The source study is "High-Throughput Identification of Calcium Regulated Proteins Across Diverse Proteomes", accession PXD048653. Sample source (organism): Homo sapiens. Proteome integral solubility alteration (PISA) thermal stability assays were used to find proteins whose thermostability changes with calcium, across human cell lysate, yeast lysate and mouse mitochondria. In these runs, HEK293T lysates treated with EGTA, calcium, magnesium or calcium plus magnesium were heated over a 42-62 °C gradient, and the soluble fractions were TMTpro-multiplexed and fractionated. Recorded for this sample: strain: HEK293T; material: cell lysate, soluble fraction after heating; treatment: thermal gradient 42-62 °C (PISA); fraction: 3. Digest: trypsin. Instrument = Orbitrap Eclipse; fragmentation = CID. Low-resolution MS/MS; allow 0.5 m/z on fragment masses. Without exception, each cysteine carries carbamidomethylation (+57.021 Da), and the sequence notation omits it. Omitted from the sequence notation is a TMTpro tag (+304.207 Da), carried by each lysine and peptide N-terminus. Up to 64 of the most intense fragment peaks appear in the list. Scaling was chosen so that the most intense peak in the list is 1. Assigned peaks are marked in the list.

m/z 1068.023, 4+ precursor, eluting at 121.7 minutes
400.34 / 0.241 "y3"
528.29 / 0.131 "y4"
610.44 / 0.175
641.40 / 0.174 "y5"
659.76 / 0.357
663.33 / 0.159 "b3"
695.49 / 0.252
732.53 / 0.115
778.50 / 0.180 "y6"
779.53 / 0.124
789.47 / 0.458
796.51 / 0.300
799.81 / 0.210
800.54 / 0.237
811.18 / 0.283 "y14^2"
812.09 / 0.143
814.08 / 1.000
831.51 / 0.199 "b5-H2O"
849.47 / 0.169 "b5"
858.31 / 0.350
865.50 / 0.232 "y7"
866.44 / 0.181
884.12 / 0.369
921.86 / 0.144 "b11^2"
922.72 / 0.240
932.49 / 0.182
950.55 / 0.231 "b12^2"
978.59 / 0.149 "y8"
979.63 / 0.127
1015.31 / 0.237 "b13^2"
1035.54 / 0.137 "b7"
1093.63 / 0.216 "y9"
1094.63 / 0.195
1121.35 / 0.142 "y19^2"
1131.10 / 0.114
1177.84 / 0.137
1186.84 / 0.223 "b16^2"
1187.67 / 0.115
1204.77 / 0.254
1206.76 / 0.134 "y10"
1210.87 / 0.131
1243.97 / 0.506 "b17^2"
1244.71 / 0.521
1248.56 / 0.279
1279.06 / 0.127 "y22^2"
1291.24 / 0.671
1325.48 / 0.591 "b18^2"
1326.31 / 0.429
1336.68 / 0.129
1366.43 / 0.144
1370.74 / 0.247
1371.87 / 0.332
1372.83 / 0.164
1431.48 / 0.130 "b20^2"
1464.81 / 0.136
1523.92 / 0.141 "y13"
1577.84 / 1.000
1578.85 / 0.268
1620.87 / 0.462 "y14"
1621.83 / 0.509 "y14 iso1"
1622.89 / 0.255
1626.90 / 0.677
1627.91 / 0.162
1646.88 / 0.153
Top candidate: DQDSVGEMKDEGEETLNYPDTTIDLSHLQPQR
Confidence: 99%
Mods: only the fixed ones
Matched intensity: 34%
Bond coverage: 20 of 31
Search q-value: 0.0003
Taxon: Homo sapiens
Stretches of unproven order: D1-D3, S4-V5, G6-E7, M8-D10, E14-L16, P30-R32